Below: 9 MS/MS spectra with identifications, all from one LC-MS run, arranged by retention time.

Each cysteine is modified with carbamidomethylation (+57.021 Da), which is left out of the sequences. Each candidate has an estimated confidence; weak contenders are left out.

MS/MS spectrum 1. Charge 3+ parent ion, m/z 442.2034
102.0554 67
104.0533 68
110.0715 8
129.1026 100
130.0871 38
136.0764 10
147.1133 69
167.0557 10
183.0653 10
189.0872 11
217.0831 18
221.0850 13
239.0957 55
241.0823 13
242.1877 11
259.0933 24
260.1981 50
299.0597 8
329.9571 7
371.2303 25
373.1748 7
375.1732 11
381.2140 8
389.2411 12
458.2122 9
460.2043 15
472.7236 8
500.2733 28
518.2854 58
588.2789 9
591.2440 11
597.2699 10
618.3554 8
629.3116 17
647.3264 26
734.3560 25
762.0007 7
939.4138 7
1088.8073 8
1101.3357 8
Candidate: MKDTDSEEELK
Est. probability: 99%
Competing matches: none close
Fragment ions: {"147.1133": "y1", "260.1981": "y2", "389.2411": "y3", "518.2854": "y4", "647.3264": "y5", "734.3560": "y6", "597.2699": "y10 2+", "375.1732": "b3", "591.2440": "b5", "129.1026": "y1-H2O", "130.0871": "y1-NH3", "242.1877": "y2-H2O", "371.2303": "y3-H2O", "500.2733": "y4-H2O", "629.3116": "y5-H2O", "588.2789": "y10-H2O 2+", "458.2122": "b4-H2O", "189.0872": "DT-CO internal", "217.0831": "DT internal", "241.0823": "EE-H2O internal", "259.0933": "EE internal", "460.2043": "KDTD internal", "102.0554": "immonium E", "104.0533": "immonium M"}

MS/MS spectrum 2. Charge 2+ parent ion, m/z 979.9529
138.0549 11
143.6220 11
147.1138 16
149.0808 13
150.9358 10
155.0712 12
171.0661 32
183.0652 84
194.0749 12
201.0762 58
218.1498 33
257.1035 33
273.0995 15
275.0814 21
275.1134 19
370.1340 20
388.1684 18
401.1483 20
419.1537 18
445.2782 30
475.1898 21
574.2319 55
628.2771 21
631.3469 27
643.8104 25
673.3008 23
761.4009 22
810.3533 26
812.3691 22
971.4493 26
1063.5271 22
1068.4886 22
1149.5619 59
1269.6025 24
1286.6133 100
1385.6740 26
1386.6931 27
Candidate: ADCNLVHSNGPYGENLAK
Est. probability: 90%
Competing matches: none close
Fragment ions: {"147.1138": "y1", "218.1498": "y2", "445.2782": "y4", "631.3469": "y6", "1149.5619": "y11", "1286.6133": "y12", "643.8104": "y12 2+", "1385.6740": "y13", "574.2319": "b5", "673.3008": "b6", "810.3533": "b7", "1269.6025": "y12-NH3", "971.4493": "prec-NH3 2+", "275.0814": "CN internal", "388.1684": "CNL internal"}

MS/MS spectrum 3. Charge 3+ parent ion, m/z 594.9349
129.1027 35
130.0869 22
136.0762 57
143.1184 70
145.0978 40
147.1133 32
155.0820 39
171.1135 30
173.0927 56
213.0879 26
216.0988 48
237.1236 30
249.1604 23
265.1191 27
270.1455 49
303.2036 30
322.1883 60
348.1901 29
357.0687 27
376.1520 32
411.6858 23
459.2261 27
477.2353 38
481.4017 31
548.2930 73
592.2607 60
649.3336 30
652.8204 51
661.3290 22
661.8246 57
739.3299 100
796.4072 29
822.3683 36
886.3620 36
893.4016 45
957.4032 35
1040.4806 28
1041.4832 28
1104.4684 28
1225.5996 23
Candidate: ATETYIFAM[+15.9949]FDENSK
Est. probability: 99%
Competing matches: none close
Fragment ions: {"147.1133": "y1", "348.1901": "y3", "477.2353": "y4", "592.2607": "y5", "739.3299": "y6", "886.3620": "y7", "957.4032": "y8", "1104.4684": "y9", "173.0927": "b2", "129.1027": "y1-H2O", "130.0869": "y1-NH3", "459.2261": "y4-H2O", "822.3683": "y7-CH4SO", "893.4016": "y8-CH4SO", "1040.4806": "y9-CH4SO", "155.0820": "b2-H2O", "661.3290": "b6-H2O", "145.0978": "a2", "136.0762": "immonium Y", "1041.4832": "y9-CH4SO iso1"}

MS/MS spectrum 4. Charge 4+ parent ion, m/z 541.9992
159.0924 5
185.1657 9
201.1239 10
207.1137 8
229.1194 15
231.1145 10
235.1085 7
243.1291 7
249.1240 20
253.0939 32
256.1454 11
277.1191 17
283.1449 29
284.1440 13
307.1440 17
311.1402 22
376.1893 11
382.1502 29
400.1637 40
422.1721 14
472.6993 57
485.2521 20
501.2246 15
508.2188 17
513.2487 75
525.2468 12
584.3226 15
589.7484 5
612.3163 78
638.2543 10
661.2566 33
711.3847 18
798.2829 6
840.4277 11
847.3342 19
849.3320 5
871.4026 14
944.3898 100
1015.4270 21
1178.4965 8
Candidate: HDFIVVEFYAPWCGHCK
Est. probability: 99%
Competing matches: none close
Fragment ions: {"307.1440": "y2", "501.2246": "y4", "661.2566": "y5", "847.3342": "y6", "944.3898": "y7", "472.6993": "y7 2+", "1015.4270": "y8", "508.2188": "y8 2+", "1178.4965": "y9", "589.7484": "y9 2+", "253.0939": "b2", "400.1637": "b3", "513.2487": "b4", "612.3163": "b5", "711.3847": "b6", "840.4277": "b7", "382.1502": "b3-H2O", "485.2521": "b8-H2O 2+", "584.3226": "a5", "201.1239": "VE-CO internal", "207.1137": "YA-CO internal", "229.1194": "VE internal", "235.1085": "YA internal", "249.1240": "EF-CO internal", "277.1191": "EF internal", "283.1449": "FY-CO internal", "311.1402": "FY internal", "376.1893": "DFI internal", "638.2543": "PWCGH internal", "798.2829": "PWCGHC internal", "159.0924": "immonium W"}

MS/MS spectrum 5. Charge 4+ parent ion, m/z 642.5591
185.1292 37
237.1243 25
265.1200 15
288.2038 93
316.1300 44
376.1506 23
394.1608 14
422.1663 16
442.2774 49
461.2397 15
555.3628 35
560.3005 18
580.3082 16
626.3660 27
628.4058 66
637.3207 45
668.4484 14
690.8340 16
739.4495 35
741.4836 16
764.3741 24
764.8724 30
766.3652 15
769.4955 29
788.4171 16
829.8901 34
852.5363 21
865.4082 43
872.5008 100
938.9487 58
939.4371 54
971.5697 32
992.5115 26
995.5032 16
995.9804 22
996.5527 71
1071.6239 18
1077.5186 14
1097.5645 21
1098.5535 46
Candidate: AIETYIFAMFDENKKEPTYEK
Est. probability: 90%
Competing matches: none close
Fragment ions: {"637.3207": "y5", "766.3652": "y6", "690.8340": "y11 2+", "764.3741": "y12 2+", "829.8901": "y13 2+", "865.4082": "y14 2+", "938.9487": "y15 2+", "995.5032": "y16 2+", "185.1292": "b2", "376.1506": "ETY-H2O internal", "394.1608": "ETY internal", "764.8724": "y12 2+ iso1"}

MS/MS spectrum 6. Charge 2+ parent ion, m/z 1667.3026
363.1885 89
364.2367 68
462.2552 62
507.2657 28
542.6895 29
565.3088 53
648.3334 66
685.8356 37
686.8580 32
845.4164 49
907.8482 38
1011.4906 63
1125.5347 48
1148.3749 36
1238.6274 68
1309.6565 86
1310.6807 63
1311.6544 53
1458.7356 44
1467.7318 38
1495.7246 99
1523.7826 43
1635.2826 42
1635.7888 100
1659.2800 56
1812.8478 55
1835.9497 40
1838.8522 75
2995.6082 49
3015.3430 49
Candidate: LIHSGGPYGENLAWGSGDLSGVSAVNM[+15.9949]WVSEK
Est. probability: 90%
Competing matches: none close
Fragment ions: {"363.1885": "y3", "462.2552": "y4", "648.3334": "y5", "1838.8522": "y18", "364.2367": "b3", "565.3088": "b6", "1011.4906": "b10", "1125.5347": "b11", "1238.6274": "b12", "1309.6565": "b13", "1495.7246": "b14", "845.4164": "y7-CH4SO", "1467.7318": "a14"}

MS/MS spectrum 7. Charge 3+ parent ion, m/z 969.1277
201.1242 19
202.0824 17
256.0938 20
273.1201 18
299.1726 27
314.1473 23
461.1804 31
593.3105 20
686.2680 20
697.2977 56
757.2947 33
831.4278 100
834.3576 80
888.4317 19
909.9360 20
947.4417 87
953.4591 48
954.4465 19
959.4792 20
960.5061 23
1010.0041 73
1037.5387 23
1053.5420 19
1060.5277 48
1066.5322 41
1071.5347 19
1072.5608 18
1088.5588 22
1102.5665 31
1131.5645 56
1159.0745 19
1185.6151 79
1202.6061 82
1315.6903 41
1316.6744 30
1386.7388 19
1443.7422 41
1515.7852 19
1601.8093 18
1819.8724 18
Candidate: GMSNAQNAILSGCSAGALAAILHCDQFK
Est. probability: 99%
Competing matches: none close
Fragment ions: {"697.2977": "y5", "834.3576": "y6", "947.4417": "y7", "1060.5277": "y8", "1131.5645": "y9", "1202.6061": "y10", "1315.6903": "y11", "1386.7388": "y12", "1443.7422": "y13", "1601.8093": "y15", "909.9360": "y17 2+", "953.4591": "y18 2+", "1010.0041": "y19 2+", "1066.5322": "y20 2+", "1159.0745": "y22 2+", "461.1804": "b5", "757.2947": "b8-NH3", "201.1242": "LS internal", "202.0824": "SN internal", "273.1201": "SNA internal", "299.1726": "NAI internal", "314.1473": "NAQ internal"}

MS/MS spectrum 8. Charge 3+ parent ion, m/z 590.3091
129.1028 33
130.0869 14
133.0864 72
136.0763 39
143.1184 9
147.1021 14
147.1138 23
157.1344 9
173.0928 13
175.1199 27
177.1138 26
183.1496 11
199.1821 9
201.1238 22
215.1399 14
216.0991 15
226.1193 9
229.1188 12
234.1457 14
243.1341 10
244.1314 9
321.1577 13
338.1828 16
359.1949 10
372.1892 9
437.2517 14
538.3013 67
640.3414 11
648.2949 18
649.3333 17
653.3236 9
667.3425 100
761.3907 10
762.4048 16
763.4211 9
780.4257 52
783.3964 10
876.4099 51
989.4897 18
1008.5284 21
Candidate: DKQEFIDIIETVYR
Est. probability: 99%
Competing matches: none close
Fragment ions: {"175.1199": "y1", "338.1828": "y2", "437.2517": "y3", "538.3013": "y4", "667.3425": "y5", "780.4257": "y6", "1008.5284": "y8", "244.1314": "b2", "372.1892": "b3", "648.2949": "b5", "761.3907": "b6", "876.4099": "b7", "989.4897": "b8", "321.1577": "y2-NH3", "649.3333": "y5-H2O", "762.4048": "y6-H2O", "226.1193": "b2-H2O", "201.1238": "TV internal", "215.1399": "IE-CO internal", "229.1188": "ID internal", "243.1341": "IE internal", "136.0763": "immonium Y"}

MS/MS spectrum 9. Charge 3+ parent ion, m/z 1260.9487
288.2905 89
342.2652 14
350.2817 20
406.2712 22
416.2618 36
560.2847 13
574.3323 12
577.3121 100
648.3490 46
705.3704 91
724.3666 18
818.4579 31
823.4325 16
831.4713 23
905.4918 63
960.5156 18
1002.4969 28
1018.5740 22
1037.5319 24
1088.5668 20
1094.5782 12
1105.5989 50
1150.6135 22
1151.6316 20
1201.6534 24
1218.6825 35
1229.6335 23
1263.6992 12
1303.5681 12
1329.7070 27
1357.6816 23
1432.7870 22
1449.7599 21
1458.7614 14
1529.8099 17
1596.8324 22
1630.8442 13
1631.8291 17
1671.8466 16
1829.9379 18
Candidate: VCNPGGCTGSSILAAFDDAIADGVDVLSLSLGAPAYAR
Est. probability: 90%
Competing matches: none close
Fragment ions: {"577.3121": "y5", "648.3490": "y6", "705.3704": "y7", "818.4579": "y8", "905.4918": "y9", "1018.5740": "y10", "1105.5989": "y11", "1218.6825": "y12", "1432.7870": "y14", "1037.5319": "y21 2+", "1303.5681": "b13", "560.2847": "y5-NH3", "1088.5668": "y11-NH3", "1201.6534": "y12-NH3"}

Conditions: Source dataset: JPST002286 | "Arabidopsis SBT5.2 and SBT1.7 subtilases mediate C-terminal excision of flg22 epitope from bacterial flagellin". Recorded for this sample: organism: Arabidopsis thaliana; strain: Columbia; material: submerged culture medium; genotype: wild type; medium: B5 liquid medium with 1% sucrose; extract: Lys-C/trypsin digest. The peptides result from digestion with trypsin. Data were collected with HCD fragmentation on Q Exactive.